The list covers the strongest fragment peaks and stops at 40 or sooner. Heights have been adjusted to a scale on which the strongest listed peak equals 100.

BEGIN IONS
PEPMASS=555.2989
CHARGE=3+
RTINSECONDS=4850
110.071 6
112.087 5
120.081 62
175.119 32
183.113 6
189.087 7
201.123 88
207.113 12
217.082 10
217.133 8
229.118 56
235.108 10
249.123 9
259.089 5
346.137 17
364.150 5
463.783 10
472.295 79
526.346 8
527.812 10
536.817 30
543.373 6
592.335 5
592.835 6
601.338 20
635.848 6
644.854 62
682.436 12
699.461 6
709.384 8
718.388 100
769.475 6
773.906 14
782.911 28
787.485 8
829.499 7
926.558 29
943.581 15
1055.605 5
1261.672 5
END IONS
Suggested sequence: VEFSEEPFGVIVRR (99%)
Modified residues: none
Chemical formula: C76H118N20O22
Monoisotopic mass: 1662.8730 Da
Intensity explained: 94%
Protein match: Lysosomal alpha-glucosidase (GAA, P10253)
Taxon: Homo sapiens
Observed mass: 1662.875 Da
Residues the ladder does not order: P7-F8, G9-V10, I11-R13
Matched peaks:
ion	m/z
y(1)	175.12
y(4)	543.37
y(6)	699.46
y(8)	943.58
y(8)^2	472.30
y(9)^2	536.82
y(10)^2	601.34
y(11)^2	644.85
y(12)^2	718.39
y(13)^2	782.91
b(2)	229.12
y(4)-17	526.35
y(6)-17	682.44
y(7)-17	829.50
y(8)-17	926.56
y(8)-17^2	463.78
y(9)-17	1055.61
y(9)-18^2	527.81
y(10)-18^2	592.34
y(11)-18^2	635.85
y(12)-18^2	709.38
y(13)-18^2	773.91
a(2)	201.12
int. SE-28	189.09
int. FS-28	207.11
int. SE	217.08
int. FS	235.11
int. EFS-18	346.14
int. EFS	364.15
imm. R-17	112.09
imm. F	120.08
y(10)-18^2 13C	592.84

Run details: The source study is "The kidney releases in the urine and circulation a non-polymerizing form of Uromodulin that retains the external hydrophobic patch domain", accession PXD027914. The sample was obtained from Homo sapiens. Sample conditions: material: urine; method: Orbitrap Exploris 480, FAIMS 3 compensation voltages, 180 min gradient. Digestion was done with trypsin. The data were collected using HCD fragmentation.